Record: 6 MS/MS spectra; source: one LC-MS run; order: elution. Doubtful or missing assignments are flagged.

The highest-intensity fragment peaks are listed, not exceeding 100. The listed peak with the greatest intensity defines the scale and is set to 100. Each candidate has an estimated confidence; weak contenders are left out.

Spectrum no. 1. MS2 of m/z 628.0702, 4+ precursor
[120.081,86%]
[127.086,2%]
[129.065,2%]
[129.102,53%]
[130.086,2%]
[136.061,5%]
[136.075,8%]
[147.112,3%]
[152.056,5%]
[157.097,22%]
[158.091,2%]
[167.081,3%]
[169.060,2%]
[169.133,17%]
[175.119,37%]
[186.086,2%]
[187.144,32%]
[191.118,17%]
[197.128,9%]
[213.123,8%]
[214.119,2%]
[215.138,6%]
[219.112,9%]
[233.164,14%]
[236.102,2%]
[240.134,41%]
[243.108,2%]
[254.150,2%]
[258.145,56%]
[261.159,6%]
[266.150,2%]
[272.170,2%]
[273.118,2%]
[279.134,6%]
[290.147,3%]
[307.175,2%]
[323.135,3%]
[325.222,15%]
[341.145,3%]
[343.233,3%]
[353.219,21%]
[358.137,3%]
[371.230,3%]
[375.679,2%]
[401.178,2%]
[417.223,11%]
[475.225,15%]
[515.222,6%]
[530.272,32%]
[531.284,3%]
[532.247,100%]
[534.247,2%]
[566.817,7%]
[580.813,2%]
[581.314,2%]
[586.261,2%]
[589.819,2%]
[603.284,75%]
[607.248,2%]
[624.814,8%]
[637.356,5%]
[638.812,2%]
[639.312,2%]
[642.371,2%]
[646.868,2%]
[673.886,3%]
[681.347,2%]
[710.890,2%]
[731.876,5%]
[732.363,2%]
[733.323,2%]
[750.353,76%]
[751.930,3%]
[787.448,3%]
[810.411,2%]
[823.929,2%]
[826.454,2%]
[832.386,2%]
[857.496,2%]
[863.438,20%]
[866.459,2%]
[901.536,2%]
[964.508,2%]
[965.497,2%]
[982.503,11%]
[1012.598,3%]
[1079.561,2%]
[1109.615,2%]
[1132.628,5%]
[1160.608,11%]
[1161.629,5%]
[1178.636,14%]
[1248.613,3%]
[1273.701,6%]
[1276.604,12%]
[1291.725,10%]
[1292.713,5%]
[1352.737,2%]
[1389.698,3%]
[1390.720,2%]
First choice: GVTIPYRPKPSSS(ph)PVIFAGGQDR
Reliability: likely
Runners-up: GVTIPYRPKPS(ph)SSPVIFAGGQDR (unlikely); GVTIPYRPKPSS(ph)SPVIFAGGQDR (unlikely)
Measured neutral mass: 2508.252 Da
Annotation (top candidate): 175.12 = y1 +R | 290.15 = y2 +D | 475.23 = y4 +GQ | 532.25 = y5 +G | 603.28 = y6 +A | 750.35 = y7 +F | 375.68 = y7^2 | 863.44 = y8 +I | 157.10 = b2 +GV | 258.15 = b3 +T | 371.23 = b4 +I | 787.45 = b7 +PYR | 1012.60 = b9 +PK | 158.09 = y1-NH3 | 273.12 = y2-NH3 | 401.18 = y3-NH3 | 515.22 = y5-NH3 | 586.26 = y6-NH3 | 733.32 = y7-NH3 | 240.13 = b3-H2O | 353.22 = b4-H2O | 1352.74 = b13-H3PO4 | 129.10 = a2 | 343.23 = a4 | 129.07 = int(AG) | 169.13 = int(PV-CO) | 186.09 = int(GQ) | 187.14 = int(TI-CO) | 191.12 = int(FA-CO) | 197.13 = int(PV) | 215.14 = int(TI) | 219.11 = int(FA) | 233.16 = int(IF-CO) | 243.11 = int(GGQ) | 261.16 = int(IF) | 358.14 = int(GGQD) | 417.22 = int(PYR) | 642.37 = int(PYRPK) | 120.08 = imm(F) | 136.08 = imm(Y)

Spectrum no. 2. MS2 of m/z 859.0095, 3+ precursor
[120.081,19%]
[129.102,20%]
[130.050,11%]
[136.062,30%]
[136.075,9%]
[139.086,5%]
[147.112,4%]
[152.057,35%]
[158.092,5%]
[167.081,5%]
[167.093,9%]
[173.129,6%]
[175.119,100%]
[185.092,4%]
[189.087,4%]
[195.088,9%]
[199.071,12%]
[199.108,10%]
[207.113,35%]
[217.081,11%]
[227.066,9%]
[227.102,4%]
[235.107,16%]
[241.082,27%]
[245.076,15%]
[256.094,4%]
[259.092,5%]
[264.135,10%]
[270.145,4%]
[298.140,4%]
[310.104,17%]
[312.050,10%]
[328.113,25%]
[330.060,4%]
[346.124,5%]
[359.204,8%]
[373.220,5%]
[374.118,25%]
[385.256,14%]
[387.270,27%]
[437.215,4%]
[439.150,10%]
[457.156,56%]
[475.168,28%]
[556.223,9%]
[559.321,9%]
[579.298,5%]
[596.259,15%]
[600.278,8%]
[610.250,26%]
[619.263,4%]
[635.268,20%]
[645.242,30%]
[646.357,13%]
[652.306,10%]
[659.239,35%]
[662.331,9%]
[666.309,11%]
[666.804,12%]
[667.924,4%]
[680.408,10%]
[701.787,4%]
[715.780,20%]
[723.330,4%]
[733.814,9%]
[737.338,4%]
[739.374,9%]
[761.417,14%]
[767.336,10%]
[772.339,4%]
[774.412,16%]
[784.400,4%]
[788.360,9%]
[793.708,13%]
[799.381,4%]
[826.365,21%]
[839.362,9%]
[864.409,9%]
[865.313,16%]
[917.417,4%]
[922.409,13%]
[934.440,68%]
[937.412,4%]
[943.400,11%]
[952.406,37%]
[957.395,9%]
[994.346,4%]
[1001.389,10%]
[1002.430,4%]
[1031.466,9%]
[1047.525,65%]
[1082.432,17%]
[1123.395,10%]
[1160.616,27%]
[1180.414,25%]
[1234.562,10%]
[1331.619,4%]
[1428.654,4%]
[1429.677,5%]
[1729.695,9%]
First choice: SEDT(ph)VPEAAS(ph)PPPSQGQHYFDR
Reliability: possible
Runners-up: S(ph)EDTVPEAAS(ph)PPPSQGQHYFDR (unlikely); S(ph)EDT(ph)VPEAASPPPSQGQHYFDR (unlikely)
Measured neutral mass: 2574.007 Da
Annotation (top candidate): 175.12 = y1 +R | 437.22 = y3 +FD | 600.28 = y4 +Y | 737.34 = y5 +H | 922.41 = y7 +GQ | 1234.56 = y10 +PSQ | 1331.62 = y11 +P | 666.31 = y11^2 | 1428.65 = y12 +P | 217.08 = b2 +SE | 158.09 = y1-NH3 | 199.07 = b2-H2O | 189.09 = a2 | 120.08 = imm(F) | 136.08 = imm(Y)

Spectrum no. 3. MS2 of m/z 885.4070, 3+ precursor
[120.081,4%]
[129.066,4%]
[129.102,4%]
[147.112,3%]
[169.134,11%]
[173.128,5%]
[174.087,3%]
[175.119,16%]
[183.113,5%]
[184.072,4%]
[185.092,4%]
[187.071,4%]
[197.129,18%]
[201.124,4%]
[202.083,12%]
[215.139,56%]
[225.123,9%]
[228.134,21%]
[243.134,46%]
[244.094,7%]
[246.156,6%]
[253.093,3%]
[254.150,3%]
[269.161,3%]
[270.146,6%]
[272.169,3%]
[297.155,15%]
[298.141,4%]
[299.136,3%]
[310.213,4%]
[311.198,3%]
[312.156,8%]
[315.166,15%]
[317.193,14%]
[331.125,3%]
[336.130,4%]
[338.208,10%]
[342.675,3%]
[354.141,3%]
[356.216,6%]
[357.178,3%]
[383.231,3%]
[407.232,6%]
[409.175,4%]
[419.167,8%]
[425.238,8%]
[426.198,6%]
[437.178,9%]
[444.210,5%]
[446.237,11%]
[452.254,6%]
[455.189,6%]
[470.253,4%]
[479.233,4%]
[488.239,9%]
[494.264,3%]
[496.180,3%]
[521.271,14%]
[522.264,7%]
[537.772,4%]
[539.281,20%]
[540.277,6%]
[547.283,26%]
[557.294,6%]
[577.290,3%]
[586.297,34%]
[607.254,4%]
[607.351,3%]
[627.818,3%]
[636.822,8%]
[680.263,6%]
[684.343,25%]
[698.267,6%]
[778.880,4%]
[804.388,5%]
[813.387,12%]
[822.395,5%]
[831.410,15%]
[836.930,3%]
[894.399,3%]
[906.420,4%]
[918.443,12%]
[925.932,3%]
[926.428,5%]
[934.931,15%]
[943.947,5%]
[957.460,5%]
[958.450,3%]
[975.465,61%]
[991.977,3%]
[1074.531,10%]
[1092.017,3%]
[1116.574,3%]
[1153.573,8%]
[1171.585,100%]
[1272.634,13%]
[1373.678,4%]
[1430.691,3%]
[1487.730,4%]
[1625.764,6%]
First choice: ELLNSLGGESS(ph)GGTTPVGSFHTEAAR
Reliability: probable
Runners-up: ELLNSLGGES(ph)SGGTTPVGSFHTEAAR (unlikely)
Chemical formula: C108H173N32O44P | Precursor mass error: -1.1 ppm | Measured neutral mass: 2653.199 Da
Annotation (top candidate): 175.12 = y1 +R | 246.16 = y2 +A | 317.19 = y3 +A | 446.24 = y4 +E | 547.28 = y5 +T | 684.34 = y6 +H | 342.68 = y6^2 | 831.41 = y7 +F | 918.44 = y8 +S | 975.47 = y9 +G | 488.24 = y9^2 | 1074.53 = y10 +V | 537.77 = y10^2 | 1171.59 = y11 +P | 586.30 = y11^2 | 1272.63 = y12 +T | 636.82 = y12^2 | 1373.68 = y13 +T | 1430.69 = y14 +G | 1487.73 = y15 +G | 243.13 = b2 +EL | 356.22 = b3 +L | 557.29 = b5 +NS | 957.46 = y9-H2O | 479.23 = y9-H2O^2 | 1153.57 = y11-H2O | 577.29 = y11-H2O^2 | 627.82 = y12-H2O^2 | 778.88 = y16-H3PO4^2 | 822.40 = y17-H3PO4^2 | 225.12 = b2-H2O | 338.21 = b3-H2O | 452.25 = b4-H2O | 539.28 = b5-H2O | 215.14 = a2 | 169.13 = int(PV-CO) | 173.13 = int(SL-CO) | 174.09 = int(NS-CO) | 183.11 = int(SL-H2O) | 184.07 = int(NS-H2O) | 187.07 = int(GE) | 197.13 = int(PV) | 201.12 = int(SL) | 202.08 = int(NS) | 228.13 = int(LN) | 244.09 = int(GGE) | 254.15 = int(PVG) | 297.16 = int(LNS-H2O) | 315.17 = int(LNS) | 331.13 = int(GGES) | 357.18 = int(LGGE) | 120.08 = imm(F)

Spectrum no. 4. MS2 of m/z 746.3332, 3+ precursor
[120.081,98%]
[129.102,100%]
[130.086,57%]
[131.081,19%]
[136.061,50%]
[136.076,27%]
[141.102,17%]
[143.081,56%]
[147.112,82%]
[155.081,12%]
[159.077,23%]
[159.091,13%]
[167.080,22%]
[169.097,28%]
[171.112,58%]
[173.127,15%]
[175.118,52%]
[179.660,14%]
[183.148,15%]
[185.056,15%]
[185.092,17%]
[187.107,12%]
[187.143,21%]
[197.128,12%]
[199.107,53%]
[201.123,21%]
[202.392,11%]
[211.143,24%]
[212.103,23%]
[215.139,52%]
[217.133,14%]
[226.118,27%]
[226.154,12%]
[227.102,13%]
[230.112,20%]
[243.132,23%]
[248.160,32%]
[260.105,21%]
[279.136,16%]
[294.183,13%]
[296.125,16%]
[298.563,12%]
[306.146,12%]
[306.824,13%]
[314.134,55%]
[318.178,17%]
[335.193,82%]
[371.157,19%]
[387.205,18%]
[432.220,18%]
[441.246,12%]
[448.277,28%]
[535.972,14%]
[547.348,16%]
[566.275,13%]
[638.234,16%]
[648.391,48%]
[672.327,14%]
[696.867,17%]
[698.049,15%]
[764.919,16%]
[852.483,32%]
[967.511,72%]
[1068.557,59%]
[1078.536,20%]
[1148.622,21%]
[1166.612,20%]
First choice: AASADSTTEGT(ph)PTDGFTVLSTK
Reliability: possible
Runners-up: AASADS(ph)TTEGTPTDGFTVLSTK (unlikely); AASADSTT(ph)EGTPTDGFTVLSTK (unlikely); AASADST(ph)TEGTPTDGFTVLSTK (unlikely)
Measured neutral mass: 2235.978 Da
Annotation (top candidate): 147.11 = y1 +K | 248.16 = y2 +T | 335.19 = y3 +S | 448.28 = y4 +L | 547.35 = y5 +V | 648.39 = y6 +T | 852.48 = y8 +GF | 967.51 = y9 +D | 1068.56 = y10 +T | 143.08 = b2 +AA | 230.11 = b3 +S | 129.10 = y1-H2O | 130.09 = y1-NH3 | 212.10 = b3-H2O | 296.13 = int(PTD-H2O) | 306.15 = int(GFT) | 314.13 = int(PTD) | 371.16 = int(PTDG) | 120.08 = imm(F)

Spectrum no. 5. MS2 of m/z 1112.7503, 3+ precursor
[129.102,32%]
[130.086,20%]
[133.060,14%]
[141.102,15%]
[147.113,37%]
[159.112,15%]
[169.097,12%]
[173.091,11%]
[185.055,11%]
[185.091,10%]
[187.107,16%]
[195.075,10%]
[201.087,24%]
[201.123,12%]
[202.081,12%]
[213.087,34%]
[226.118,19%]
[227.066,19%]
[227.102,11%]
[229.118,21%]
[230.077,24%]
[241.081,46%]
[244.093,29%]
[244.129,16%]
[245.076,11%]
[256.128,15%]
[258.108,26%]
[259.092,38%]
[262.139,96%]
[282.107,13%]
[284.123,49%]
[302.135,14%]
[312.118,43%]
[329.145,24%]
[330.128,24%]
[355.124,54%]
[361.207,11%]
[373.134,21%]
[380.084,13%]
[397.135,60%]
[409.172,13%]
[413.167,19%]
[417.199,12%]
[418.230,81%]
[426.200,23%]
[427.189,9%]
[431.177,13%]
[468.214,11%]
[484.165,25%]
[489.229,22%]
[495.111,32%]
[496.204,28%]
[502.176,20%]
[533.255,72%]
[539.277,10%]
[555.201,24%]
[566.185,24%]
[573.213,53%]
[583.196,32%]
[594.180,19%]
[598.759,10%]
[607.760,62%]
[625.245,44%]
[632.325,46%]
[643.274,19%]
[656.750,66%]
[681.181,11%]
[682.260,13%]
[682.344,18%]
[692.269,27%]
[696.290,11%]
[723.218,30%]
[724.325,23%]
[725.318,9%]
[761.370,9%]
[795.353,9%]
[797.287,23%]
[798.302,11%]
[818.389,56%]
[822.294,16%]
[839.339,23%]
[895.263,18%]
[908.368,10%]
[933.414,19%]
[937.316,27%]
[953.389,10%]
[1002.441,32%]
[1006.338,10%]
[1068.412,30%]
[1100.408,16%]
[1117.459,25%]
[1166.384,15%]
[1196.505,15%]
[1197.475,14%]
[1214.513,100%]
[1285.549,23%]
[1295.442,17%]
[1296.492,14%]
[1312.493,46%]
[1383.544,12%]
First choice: EDQEAPDS(ph)DVEVDSVEEAPDS(ph)DGEVDGVDK
Reliability: probable
Runners-up: EDQEAPDSDVEVDS(ph)VEEAPDS(ph)DGEVDGVDK (unlikely)
Chemical formula: C127H196N32O69P2 | Precursor mass error: +0.1 ppm | Measured neutral mass: 3335.229 Da
Annotation (top candidate): 147.11 = y1 +K | 262.14 = y2 +D | 361.21 = y3 +V | 418.23 = y4 +G | 533.26 = y5 +D | 632.33 = y6 +V | 761.37 = y7 +E | 818.39 = y8 +G | 933.41 = y9 +D | 1100.41 = y10 +S(ph) | 1312.49 = y12 +PD | 656.75 = y12^2 | 1383.54 = y13 +A | 692.27 = y13^2 | 245.08 = b2 +ED | 373.13 = b3 +Q | 502.18 = b4 +E | 573.21 = b5 +A | 1166.38 = b10 | 1295.44 = b11 +E | 129.10 = y1-H2O | 130.09 = y1-NH3 | 244.13 = y2-H2O | 1002.44 = y10-H3PO4 | 1117.46 = y11-H3PO4 | 1214.51 = y12-H3PO4 | 607.76 = y12-H3PO4^2 | 1285.55 = y13-H3PO4 | 643.27 = y13-H3PO4^2 | 227.07 = b2-H2O | 355.12 = b3-H2O | 484.17 = b4-H2O | 555.20 = b5-H2O | 1068.41 = b10-H3PO4 | 141.10 = int(AP-CO) | 159.11 = int(SV-CO) | 169.10 = int(AP) | 173.09 = int(EA-CO) | 185.09 = int(PD-CO) | 187.11 = int(SV) | 201.09 = int(EA) | 201.12 = int(VE-CO) | 213.09 = int(PD) | 229.12 = int(VE) | 241.08 = int(EE-H2O) | 244.09 = int(DQ) | 258.11 = int(QE) | 259.09 = int(EE) | 284.12 = int(APD) | 302.14 = int(VDS) | 312.12 = int(EEA-H2O) | 329.15 = int(QEA) | 330.13 = int(EEA) | 380.08 = int(PDS(ph)) | 413.17 = int(EAPD) | 426.20 = int(QEAP) | 431.18 = int(EVDS) | 495.11 = int(PDS(ph)D) | 594.18 = int(PDS(ph)DV) | 723.22 = int(PDS(ph)DVE)

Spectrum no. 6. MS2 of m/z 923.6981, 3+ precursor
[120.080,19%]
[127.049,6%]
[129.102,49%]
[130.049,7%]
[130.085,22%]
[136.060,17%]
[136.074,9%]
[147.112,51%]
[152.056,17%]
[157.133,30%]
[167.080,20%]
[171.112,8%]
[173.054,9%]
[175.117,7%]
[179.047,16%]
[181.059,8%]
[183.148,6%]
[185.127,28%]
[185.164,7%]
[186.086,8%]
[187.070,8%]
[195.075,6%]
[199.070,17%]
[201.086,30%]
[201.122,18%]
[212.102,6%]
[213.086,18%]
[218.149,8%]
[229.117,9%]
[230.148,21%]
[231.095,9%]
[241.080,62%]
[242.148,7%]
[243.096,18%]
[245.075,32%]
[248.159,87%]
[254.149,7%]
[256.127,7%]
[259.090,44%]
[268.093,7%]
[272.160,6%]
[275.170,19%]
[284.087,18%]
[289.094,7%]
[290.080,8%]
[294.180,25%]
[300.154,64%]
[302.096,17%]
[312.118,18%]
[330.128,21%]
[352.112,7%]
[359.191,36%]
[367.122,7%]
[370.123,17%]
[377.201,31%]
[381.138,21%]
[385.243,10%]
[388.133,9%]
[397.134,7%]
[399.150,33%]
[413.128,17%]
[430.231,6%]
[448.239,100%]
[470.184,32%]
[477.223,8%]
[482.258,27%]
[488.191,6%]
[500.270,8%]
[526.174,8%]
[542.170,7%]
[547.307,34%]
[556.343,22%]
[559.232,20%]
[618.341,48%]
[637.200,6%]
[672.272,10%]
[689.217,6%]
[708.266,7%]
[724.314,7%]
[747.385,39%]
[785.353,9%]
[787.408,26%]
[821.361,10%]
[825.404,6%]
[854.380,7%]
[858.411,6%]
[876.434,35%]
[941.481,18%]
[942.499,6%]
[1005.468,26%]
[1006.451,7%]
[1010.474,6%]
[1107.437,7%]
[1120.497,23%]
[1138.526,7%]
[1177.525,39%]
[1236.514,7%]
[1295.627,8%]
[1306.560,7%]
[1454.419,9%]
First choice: ALDISLS(ph)S(ph)EEEEEGDEEEAVAETK
Reliability: likely
Runners-up: ALDIS(ph)LSS(ph)EEEEEGDEEEAVAETK (unlikely); ALDIS(ph)LS(ph)SEEEEEGDEEEAVAETK (unlikely)
Measured neutral mass: 2768.072 Da
Annotation (top candidate): 147.11 = y1 +K | 248.16 = y2 +T | 377.20 = y3 +E | 448.24 = y4 +A | 547.31 = y5 +V | 618.34 = y6 +A | 747.39 = y7 +E | 876.43 = y8 +E | 1005.47 = y9 +E | 1120.50 = y10 +D | 1177.53 = y11 +G | 1306.56 = y12 +E | 185.13 = b2 +AL | 300.15 = b3 +D | 500.27 = b5 +IS | 129.10 = y1-H2O | 130.09 = y1-NH3 | 230.15 = y2-H2O | 359.19 = y3-H2O | 430.23 = y4-H2O | 858.41 = y8-H2O | 482.26 = b5-H2O | 157.13 = a2 | 272.16 = a3 | 171.11 = int(AV) | 173.05 = int(GD) | 187.07 = int(EG) | 201.09 = int(EA) | 201.12 = int(IS) | 213.09 = int(ET-H2O) | 229.12 = int(LD) | 231.10 = int(ET) | 241.08 = int(EE-H2O) | 242.15 = int(AVA) | 245.08 = int(DE) | 259.09 = int(EE) | 284.09 = int(EGD-H2O) | 302.10 = int(EGD) | 312.12 = int(EEA-H2O) | 330.13 = int(EEA) | 370.12 = int(EEE-H2O) | 388.13 = int(EEE)

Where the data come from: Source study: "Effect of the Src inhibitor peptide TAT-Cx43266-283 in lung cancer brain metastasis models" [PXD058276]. Species: Mus musculus. Experimental condition: extract: phosphopeptides (titanium dioxide enrichment). For digestion, trypsin was used. The peptides were measured on Q Exactive.